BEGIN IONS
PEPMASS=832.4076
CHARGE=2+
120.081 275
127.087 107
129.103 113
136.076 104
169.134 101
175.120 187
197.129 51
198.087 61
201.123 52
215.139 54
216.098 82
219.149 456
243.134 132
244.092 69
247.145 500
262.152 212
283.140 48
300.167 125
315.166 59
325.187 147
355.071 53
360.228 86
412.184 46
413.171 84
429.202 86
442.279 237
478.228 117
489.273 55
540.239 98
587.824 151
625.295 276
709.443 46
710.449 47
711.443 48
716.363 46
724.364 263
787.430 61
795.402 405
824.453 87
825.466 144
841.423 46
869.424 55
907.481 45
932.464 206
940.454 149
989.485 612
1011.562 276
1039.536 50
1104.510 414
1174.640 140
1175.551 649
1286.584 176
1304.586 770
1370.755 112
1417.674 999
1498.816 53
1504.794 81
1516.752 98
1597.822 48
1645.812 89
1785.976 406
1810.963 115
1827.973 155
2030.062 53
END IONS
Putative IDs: {"FVIEADGHAVFSESR": "near certain"}
Modified residues: none | Formula: C74H110N20O24 | Measured neutral mass: 1662.801 Da | Stretches of unproven order: S12-E13
Explained peaks: {"120.081": "imm F", "175.120": "y1+", "215.139": "internal-IE-CO", "219.149": "a2+", "243.134": "internal-IE", "244.092": "internal-ADG", "247.145": "b2+", "262.152": "y2+", "360.228": "b3+", "429.202": "internal-IEAD", "478.228": "y4+", "489.273": "b4+", "625.295": "y5+", "724.364": "y6+", "795.402": "y7+", "841.423": "a8+", "869.424": "b8+", "932.464": "y8+", "940.454": "b9+", "989.485": "y9+", "1039.536": "b10+", "1104.510": "y10+", "1175.551": "y11+", "1286.584": "y12-H2O+", "1304.586": "y12+", "1417.674": "y13+", "1516.752": "y14+"}

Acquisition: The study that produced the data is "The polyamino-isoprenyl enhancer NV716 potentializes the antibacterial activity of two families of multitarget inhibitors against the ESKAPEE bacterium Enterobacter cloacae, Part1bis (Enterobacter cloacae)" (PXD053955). The biological source of the sample is Enterobacter cloacae. Conditions of this sample: strain: ATCC 23355; material: cell lysate; extract: streptavidin enrichment of click-labelled proteins. Digestion enzyme: trypsin. The instrument used was Q Exactive Plus. Fragment m/z values are singly charged equivalents where a charge could be assigned, and as recorded otherwise.